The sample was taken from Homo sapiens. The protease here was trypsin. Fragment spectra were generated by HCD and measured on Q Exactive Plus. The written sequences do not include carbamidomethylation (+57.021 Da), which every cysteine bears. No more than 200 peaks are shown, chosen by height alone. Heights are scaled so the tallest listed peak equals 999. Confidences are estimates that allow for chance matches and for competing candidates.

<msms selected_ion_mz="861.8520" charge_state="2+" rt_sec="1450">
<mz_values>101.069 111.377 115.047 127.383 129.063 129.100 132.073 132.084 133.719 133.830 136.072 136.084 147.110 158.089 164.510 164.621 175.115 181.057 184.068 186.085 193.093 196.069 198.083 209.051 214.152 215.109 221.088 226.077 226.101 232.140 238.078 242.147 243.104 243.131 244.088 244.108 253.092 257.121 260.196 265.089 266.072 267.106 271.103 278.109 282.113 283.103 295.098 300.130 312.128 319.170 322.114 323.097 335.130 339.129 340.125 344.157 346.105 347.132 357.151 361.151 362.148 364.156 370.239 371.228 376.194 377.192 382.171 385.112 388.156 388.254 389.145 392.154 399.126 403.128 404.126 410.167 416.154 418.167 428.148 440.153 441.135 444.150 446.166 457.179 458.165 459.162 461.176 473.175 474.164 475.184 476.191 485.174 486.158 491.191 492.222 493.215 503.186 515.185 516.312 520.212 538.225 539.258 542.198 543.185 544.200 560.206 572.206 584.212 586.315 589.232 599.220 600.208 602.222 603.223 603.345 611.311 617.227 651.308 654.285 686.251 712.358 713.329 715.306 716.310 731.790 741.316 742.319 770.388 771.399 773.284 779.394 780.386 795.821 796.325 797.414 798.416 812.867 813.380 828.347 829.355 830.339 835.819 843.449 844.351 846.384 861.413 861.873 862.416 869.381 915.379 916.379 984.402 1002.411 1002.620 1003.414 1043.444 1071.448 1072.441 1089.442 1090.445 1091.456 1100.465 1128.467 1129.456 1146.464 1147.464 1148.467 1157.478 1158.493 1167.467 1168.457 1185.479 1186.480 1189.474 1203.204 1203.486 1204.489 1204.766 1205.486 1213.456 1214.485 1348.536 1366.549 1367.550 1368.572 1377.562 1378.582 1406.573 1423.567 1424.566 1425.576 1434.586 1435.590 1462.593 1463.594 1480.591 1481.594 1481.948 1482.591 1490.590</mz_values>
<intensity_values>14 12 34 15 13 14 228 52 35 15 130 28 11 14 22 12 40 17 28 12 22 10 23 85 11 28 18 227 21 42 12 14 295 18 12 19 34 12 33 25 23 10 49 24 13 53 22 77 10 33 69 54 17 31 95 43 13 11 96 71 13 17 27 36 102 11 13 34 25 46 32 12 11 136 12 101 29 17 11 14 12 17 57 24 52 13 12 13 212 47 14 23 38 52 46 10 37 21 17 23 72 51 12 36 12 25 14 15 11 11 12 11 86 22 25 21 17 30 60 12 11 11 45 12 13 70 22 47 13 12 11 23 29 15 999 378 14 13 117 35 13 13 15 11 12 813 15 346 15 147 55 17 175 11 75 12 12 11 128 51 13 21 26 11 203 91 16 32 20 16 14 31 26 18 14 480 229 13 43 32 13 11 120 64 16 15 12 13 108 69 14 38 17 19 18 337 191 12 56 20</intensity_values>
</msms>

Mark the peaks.
232.140  y2
283.103  b3-NH3
300.130  b3
319.170  y3
340.125  b4-NH3
357.151  b4
376.194  y4
492.222  a5
503.186  b5-NH3
520.212  b5
539.258  y5
560.206  b6-NH3
617.227  b7-NH3
654.285  y6
731.790  y16-H2O++
741.316  y7
742.319  y7 iso1
795.821  y17-H2O++
796.325  y17-H2O++ iso1
828.347  y8
829.355  y8 iso1
915.379  y9
916.379  y9 iso1
984.402  y10-H2O
1002.411  y10
1003.414  y10 iso1
1089.442  y11
1090.445  y11 iso1
1091.456  y11 iso2
1146.464  y12
1147.464  y12 iso1
1148.467  y12 iso2
1185.479  y13-H2O
1186.480  y13-H2O iso1
1203.486  y13
1204.489  y13 iso1
1205.486  y13 iso2
1348.536  y14-H2O
1366.549  y14
1367.550  y14 iso1
1423.567  y15
1424.566  y15 iso1
1425.576  y15 iso2
1462.593  y16-H2O
1463.594  y16-H2O iso1
1480.591  y16
1481.594  y16 iso1
1482.591  y16 iso2

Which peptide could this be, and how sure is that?
NQGGYGGSSSSSS[+27.9949]YGSGR, 85% / something unlisted, 15%

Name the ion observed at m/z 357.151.
That's b4 at m/z 357.151, in other words the first 4 residues (NQGG), charge 1+.

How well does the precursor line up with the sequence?
The deviation from the calculated m/z of 861.8511 is +1.0 ppm.

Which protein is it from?
Heterogeneous nuclear ribonucleoprotein A1 (HNRNPA1, P09651), residues 353 to 370; the same sequence is also encoded elsewhere (other genes: 1).

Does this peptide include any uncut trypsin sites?
The peptide contains none.